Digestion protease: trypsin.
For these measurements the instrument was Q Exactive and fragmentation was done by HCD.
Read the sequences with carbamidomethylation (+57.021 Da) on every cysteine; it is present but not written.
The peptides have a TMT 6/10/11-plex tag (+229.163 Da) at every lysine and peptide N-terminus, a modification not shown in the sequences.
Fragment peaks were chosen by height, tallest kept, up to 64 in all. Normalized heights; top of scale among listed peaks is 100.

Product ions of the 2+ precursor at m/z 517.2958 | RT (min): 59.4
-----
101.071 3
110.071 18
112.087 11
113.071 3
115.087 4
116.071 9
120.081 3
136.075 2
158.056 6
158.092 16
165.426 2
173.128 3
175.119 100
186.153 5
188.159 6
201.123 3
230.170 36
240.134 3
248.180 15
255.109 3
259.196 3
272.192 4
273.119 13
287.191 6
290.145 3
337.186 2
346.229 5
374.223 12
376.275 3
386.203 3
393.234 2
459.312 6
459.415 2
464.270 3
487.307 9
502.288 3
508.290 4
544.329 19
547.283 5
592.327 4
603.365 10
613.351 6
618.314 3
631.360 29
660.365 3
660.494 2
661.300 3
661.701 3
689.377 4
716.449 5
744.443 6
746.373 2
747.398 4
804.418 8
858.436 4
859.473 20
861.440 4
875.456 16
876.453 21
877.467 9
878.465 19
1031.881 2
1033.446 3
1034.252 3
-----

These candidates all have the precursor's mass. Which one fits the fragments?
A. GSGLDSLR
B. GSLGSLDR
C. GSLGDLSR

GSLGSLDR (B).

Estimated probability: 99%
Marked peaks: 112.087 R-NH3 immonium; 158.092 y1-NH3; 173.128 int(SL-CO); 175.119 y1; 201.123 int(SL); 230.170 tag ion; 259.196 a1; 273.119 y2-NH3; 287.191 b1; 290.145 y2; 346.229 a2; 374.223 b2; 386.203 y3-NH3; 459.312 a3; 487.307 b3; 508.290 precursor-H2O 2+; 544.329 b4; 547.283 y5; 603.365 a5; 613.351 b5-H2O; 631.360 b5; 660.365 y6; 716.449 a6; 744.443 b6; 747.398 y7; 859.473 b7